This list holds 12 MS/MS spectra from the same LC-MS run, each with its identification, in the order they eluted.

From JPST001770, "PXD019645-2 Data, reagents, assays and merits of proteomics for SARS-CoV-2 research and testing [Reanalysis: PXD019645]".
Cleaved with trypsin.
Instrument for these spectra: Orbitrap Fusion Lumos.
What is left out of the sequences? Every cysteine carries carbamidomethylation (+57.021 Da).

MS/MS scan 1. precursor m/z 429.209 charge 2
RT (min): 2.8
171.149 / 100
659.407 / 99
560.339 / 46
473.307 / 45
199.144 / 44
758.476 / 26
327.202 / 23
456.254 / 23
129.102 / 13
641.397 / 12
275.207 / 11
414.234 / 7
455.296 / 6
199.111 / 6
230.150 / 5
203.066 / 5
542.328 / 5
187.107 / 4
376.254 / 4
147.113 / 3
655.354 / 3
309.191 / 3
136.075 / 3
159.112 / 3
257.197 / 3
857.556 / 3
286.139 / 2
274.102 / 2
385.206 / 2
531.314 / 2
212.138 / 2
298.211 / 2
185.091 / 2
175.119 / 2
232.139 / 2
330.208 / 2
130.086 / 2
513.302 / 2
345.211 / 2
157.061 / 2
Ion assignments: 175.119: y1, 203.066: b2, 274.102: b3, 456.254: y4, 655.354: y6
What it could be:
1) SDAQPPSR: highly likely, 90%
Bond coverage: 4 of 7 | Precursor neutral mass: 856.403 Da

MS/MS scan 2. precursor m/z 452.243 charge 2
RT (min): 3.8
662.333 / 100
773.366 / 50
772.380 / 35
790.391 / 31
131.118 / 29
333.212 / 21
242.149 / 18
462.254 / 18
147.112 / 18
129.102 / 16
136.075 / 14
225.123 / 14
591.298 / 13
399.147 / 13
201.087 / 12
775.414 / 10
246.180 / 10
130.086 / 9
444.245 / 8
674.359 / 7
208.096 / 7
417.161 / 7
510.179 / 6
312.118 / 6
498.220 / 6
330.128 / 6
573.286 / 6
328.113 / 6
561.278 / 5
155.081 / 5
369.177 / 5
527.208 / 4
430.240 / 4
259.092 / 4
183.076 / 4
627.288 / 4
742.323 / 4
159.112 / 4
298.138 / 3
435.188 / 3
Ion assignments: 129.102: y1-H2O, 130.086: y1-NH3, 147.112: y1, 183.076: int. AE-H2O, 201.087: int. AE, 225.123: b2-NH3, 242.149: b2, 246.180: y2, 259.092: int. EE, 312.118: int. AEE-H2O, 330.128: int. AEE, 333.212: y3, 417.161: int. AEES, 444.245: y4-H2O, 462.254: y4, 573.286: y5-H2O, 591.298: y5, 662.333: y6, 772.380: y7-H2O, 773.366: y7-NH3, 790.391: y7
What it could be:
1) IQAEESVK: almost certain, 99%
Bond coverage: 7 of 7 | Precursor neutral mass: 902.471 Da

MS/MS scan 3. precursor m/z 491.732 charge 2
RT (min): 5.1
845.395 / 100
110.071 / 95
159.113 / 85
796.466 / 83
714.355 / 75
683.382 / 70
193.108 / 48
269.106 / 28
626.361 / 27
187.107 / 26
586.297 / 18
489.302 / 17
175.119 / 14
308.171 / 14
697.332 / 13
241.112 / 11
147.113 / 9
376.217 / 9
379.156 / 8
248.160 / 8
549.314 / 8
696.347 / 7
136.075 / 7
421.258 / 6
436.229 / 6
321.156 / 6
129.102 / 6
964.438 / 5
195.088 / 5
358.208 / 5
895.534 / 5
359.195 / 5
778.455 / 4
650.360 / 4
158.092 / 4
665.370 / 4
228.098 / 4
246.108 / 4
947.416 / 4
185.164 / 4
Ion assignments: 110.071: imm. H, 136.075: imm. Y, 158.092: y1-NH3, 175.119: y1, 241.112: a2, 269.106: b2, 321.156: y2-NH3, 379.156: b3-H2O, 586.297: y4, 696.347: y5-H2O, 697.332: y5-NH3, 714.355: y5, 845.395: y6
What it could be:
1) HMQTFYR: almost certain, 99%
Bond coverage: 4 of 6 | Precursor neutral mass: 981.449 Da

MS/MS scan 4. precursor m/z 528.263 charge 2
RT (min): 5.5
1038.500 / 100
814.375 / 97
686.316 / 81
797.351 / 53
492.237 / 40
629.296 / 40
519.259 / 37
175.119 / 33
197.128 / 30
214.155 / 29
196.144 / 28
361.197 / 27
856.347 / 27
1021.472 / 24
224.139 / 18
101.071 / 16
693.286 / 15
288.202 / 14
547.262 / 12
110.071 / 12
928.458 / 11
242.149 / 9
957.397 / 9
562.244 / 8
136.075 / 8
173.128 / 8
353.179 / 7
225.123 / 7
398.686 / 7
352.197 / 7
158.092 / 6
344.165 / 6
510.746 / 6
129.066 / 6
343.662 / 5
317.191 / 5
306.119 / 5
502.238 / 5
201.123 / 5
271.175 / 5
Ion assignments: 101.071: a1, 110.071: imm. H, 158.092: y1-NH3, 175.119: y1, 214.155: a2, 224.139: b2-H2O, 225.123: b2-NH3, 242.149: b2, 343.662: y5++, 352.197: b3-H2O, 353.179: b3-NH3, 361.197: y2, 492.237: y3, 519.259: precursor-H2O++, 547.262: b5-NH3, 629.296: y4, 686.316: y5, 797.351: y6-NH3, 814.375: y6
What it could be:
1) QLQGHMWR: almost certain, 99%
Bond coverage: 6 of 7 | Precursor neutral mass: 1054.511 Da

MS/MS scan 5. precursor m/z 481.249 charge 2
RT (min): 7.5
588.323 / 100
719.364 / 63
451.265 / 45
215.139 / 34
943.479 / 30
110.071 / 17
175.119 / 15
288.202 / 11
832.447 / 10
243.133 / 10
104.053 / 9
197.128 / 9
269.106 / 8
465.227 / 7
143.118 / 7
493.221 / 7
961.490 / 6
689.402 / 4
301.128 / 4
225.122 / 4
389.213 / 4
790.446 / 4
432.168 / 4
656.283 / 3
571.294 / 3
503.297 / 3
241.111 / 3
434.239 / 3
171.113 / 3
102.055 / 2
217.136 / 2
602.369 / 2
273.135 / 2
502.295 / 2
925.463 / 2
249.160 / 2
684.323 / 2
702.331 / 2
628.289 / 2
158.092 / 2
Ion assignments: 102.055: a1, 104.053: imm. M, 110.071: imm. H, 158.092: y1-NH3, 175.119: y1, 215.139: a2, 225.122: b2-H2O, 241.111: int. MH-CO, 243.133: b2, 269.106: int. MH, 273.135: int. HY-CO, 288.202: y2, 301.128: int. HY, 432.168: int. MHY, 434.239: y3-NH3, 451.265: y3, 493.221: b4-H2O, 571.294: y4-NH3, 588.323: y4, 656.283: b5-H2O, 702.331: y5-NH3, 719.364: y5, 832.447: y6, 961.490: precursor
What it could be:
1) ELMHYLR: almost certain, 99%
Bond coverage: 6 of 6 | Precursor neutral mass: 960.483 Da

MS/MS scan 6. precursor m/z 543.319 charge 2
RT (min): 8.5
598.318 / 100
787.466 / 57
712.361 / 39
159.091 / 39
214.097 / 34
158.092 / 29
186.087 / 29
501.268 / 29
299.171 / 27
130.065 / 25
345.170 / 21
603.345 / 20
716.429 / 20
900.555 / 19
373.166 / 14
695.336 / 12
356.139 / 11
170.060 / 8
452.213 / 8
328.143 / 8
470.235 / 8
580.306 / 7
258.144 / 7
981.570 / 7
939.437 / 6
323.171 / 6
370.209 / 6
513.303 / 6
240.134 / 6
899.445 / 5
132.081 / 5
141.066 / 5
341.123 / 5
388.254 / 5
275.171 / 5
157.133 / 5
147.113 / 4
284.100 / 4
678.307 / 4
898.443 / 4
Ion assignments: 147.113: y1, 158.092: a2, 186.087: b2, 258.144: y2-NH3, 275.171: y2, 299.171: b3, 370.209: b4, 388.254: y3, 603.345: y5, 716.429: y6, 787.466: y7, 900.555: y8
What it could be:
1) NAIAITNLQK: almost certain, 99%
Bond coverage: 7 of 9 | Precursor neutral mass: 1084.623 Da
Probably co-isolated: WWNPPQEK [z=2] - 373.166: b2, 501.268: y4, 598.318: y5, 712.361: y6, 898.443: y7

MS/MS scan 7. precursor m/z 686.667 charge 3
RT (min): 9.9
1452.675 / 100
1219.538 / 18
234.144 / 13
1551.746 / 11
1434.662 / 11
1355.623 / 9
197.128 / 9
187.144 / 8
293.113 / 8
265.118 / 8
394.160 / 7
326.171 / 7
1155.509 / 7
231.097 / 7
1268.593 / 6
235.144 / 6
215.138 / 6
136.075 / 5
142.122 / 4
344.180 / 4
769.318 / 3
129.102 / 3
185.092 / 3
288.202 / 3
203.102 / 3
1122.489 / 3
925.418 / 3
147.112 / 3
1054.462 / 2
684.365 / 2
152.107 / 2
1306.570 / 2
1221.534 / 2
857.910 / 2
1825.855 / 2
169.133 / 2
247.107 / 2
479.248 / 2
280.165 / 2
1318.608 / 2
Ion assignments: 129.102: y1-H2O, 136.075: imm. Y, 147.112: y1, 185.092: int. PS, 187.144: a2, 197.128: b2-H2O, 203.102: int. TE-CO, 215.138: b2, 231.097: int. TE, 234.144: y2, 265.118: int. EY-CO, 293.113: int. EY, 326.171: b3-H2O, 344.180: b3, 394.160: int. TEY, 684.365: int. PSLTER, 769.318: y6, 857.910: y14++, 925.418: y7, 1054.462: y8, 1155.509: y9, 1268.593: y10, 1355.623: y11, 1434.662: y12-H2O, 1452.675: y12, 1551.746: y13, 1825.855: y15-H2O
What it could be:
1) LTEYVPSLTERPCYDSK: almost certain, 99%
Bond coverage: 12 of 16 | Precursor neutral mass: 2056.979 Da

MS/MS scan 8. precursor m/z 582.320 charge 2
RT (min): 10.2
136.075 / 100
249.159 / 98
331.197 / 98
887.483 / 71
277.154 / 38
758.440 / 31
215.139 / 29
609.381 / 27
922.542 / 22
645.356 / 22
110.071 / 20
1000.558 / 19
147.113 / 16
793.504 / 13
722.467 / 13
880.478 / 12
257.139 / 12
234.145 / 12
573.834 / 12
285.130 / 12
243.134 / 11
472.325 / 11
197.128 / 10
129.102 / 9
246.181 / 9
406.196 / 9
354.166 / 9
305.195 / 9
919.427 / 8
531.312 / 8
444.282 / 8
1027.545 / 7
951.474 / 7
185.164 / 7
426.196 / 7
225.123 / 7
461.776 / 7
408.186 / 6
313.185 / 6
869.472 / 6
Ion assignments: 129.102: y1-H2O, 136.075: imm. Y, 147.113: y1, 234.145: y2, 249.159: a2, 277.154: b2, 313.185: y3-H2O, 331.197: y3, 406.196: b3, 444.282: y4, 531.312: y5, 645.356: y6, 758.440: y7, 869.472: y8-H2O, 887.483: y8, 1000.558: y9
What it could be:
1) YLELNSLPSK: almost certain, 99%
Bond coverage: 9 of 9 | Precursor neutral mass: 1162.625 Da
Probably co-isolated: EIEAIHAILR [z=2] - 243.134: b2, 472.325: y4, 609.381: y5, 722.467: y6, 793.504: y7, 922.542: y8

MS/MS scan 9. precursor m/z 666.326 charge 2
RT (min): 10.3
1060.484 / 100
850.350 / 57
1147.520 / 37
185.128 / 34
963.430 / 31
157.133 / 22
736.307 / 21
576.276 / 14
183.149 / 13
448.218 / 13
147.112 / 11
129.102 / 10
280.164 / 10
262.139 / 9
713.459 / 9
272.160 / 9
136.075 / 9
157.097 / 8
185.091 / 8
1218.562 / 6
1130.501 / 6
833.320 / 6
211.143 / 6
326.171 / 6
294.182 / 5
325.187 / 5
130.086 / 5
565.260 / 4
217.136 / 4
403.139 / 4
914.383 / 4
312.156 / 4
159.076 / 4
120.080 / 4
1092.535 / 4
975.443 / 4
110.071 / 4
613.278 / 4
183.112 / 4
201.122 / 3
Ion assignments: 129.102: y1-H2O, 130.086: y1-NH3, 147.112: y1, 157.097: int. SP-CO, 157.133: a2, 159.076: int. AS, 183.149: int. PL-CO, 185.091: int. SP, 185.128: b2, 211.143: int. PL, 262.139: y2, 272.160: b3, 325.187: int. PLN, 403.139: int. NCGA, 448.218: y3, 565.260: y10-H2O++, 576.276: y5, 613.278: int. PLNCGA, 736.307: y6, 833.320: y7-NH3, 850.350: y7, 963.430: y8, 1060.484: y9, 1147.520: y10, 1218.562: y11
What it could be:
1) LASPLNCGAWDK: almost certain, 99%
Bond coverage: 10 of 11 | Precursor neutral mass: 1330.637 Da

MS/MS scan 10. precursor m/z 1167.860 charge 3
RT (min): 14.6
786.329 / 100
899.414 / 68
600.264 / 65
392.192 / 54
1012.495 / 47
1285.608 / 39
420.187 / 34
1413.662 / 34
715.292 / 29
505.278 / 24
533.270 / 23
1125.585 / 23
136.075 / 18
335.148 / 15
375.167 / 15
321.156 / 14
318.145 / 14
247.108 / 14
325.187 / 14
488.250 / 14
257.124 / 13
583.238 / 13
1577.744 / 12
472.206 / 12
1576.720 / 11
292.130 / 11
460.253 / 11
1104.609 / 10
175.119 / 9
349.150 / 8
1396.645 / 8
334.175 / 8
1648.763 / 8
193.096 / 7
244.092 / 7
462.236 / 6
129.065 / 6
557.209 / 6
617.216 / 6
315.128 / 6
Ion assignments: 129.065: b2, 136.075: imm. Y, 175.119: y1, 244.092: int. NE, 257.124: b4, 292.130: int. YQ, 315.128: int. NEA, 334.175: int. GYI, 335.148: y2, 349.150: int. GAGY, 392.192: a5, 420.187: b5, 472.206: y3, 505.278: a6, 533.270: b6, 583.238: y4-NH3, 600.264: y4, 715.292: y5, 786.329: y6, 899.414: y7, 1012.495: y8, 1125.585: y9, 1285.608: y10, 1396.645: y11-NH3, 1413.662: y11, 1576.720: y12
What it could be:
1) AGAGYILEDFNEAQCNTAYQCLLIADQHCR: almost certain, 99%
Bond coverage: 16 of 29 | Precursor neutral mass: 3500.558 Da

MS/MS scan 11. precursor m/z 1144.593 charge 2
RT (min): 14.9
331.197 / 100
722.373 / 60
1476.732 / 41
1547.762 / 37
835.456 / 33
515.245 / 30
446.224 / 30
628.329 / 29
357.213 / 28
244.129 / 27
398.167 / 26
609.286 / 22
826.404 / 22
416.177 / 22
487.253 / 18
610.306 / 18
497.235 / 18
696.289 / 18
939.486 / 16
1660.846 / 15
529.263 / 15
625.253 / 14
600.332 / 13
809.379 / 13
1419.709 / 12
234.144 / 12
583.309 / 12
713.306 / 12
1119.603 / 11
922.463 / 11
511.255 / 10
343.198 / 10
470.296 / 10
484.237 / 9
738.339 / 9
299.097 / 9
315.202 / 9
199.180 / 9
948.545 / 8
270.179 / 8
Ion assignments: 234.144: y2, 244.129: a3, 270.179: int. GVL, 331.197: y3, 343.198: int. VSGV, 357.213: int. SGVL, 398.167: b5-H2O, 416.177: b5, 446.224: y4, 487.253: a6, 497.235: b6-H2O, 515.245: b6, 600.332: a7, 609.286: y5, 628.329: b7, 722.373: y6, 835.456: y7, 948.545: y8, 1119.603: y10, 1419.709: y13, 1476.732: y14, 1547.762: y15, 1660.846: y16
What it could be:
1) GDVSGVLIAGGENGNIILYDPSK: almost certain, 99%
Bond coverage: 14 of 22 | Precursor neutral mass: 2287.171 Da

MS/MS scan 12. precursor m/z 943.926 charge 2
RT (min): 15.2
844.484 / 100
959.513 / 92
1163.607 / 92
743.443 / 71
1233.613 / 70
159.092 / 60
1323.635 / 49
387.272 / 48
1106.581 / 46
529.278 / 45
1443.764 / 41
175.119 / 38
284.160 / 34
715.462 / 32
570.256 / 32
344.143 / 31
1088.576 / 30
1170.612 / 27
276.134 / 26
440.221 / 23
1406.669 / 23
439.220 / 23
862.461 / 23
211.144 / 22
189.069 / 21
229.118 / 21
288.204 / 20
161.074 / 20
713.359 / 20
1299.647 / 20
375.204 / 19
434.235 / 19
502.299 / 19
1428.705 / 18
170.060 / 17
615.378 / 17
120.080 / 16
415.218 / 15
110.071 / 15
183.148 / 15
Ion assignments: 120.080: imm. F, 161.074: a2, 175.119: y1, 189.069: b2, 229.118: int. LD, 288.204: y2, 387.272: y3, 502.299: y4, 615.378: y5, 743.443: y7, 844.484: y8, 959.513: y9, 1088.576: y10-H2O, 1106.581: y10, 1163.607: y11, 1323.635: y12, 1406.669: y13-CH4SO
What it could be:
1) GMLDM[Oxidation]CGFDTGALDVIR: almost certain, 98%
Bond coverage: 12 of 16 | Precursor neutral mass: 1885.837 Da